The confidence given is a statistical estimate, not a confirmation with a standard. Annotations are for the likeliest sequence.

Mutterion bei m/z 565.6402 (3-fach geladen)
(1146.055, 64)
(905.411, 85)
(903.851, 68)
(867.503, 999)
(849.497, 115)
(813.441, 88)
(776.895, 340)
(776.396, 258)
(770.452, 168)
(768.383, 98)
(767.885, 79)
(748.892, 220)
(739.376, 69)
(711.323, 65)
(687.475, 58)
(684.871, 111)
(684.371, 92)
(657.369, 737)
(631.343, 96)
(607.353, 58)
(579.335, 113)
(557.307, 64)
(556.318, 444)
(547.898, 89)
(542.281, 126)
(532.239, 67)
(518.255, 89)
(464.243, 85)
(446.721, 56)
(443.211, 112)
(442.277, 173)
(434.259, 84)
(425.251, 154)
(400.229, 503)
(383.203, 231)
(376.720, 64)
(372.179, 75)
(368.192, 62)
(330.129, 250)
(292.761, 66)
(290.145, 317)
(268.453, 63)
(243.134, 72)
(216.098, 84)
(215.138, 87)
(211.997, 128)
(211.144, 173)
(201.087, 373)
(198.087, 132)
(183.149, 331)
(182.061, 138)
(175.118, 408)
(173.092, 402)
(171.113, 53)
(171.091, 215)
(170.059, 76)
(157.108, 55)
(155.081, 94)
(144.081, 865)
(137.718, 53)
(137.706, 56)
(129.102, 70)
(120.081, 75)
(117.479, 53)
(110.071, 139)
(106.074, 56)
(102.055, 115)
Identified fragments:
imm. E 102.055
y1-H2O+ 157.108
a2+ 173.092
y1+ 175.118
int. PL-CO 183.149
int. NT-H2O 198.087
b2+ 201.087
int. PL 211.144
int. LT 215.138
int. NT 216.098
int. EL 243.134
b3+ 330.129
int. EEL 372.179
y7-H2O++ 376.720
y3-NH3+ 383.203
y3+ 400.229
y8-H2O++ 425.251
y8++ 434.259
b4+ 443.211
b5+ 542.281
y5+ 556.318
y6+ 657.369
y7+ 770.452
y8-H2O+ 849.497
y8+ 867.503
Peptide matches:
* AEELVNTAPLTGVPQR (confidence 0.99)
Theoretical neutral mass: 1693.8999 Da | Share of listed intensity explained: 55% | Backbone bonds with an ion: 10 of 15 | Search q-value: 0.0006 | Observed mass: 1693.899 Da | Residues whose order the peaks leave open: A1-E2, N6-A8, G12-V13, P14-Q15

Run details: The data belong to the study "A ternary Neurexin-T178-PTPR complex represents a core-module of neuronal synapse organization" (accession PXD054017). The study's record names Mus musculus and Rattus norvegicus. Experimental condition: genotype: T178B knockdown (shRNA); treatment: affinity purification with anti-PTPRS; method: Q Exactive HF-X, HCD top25. The digestion used trypsin.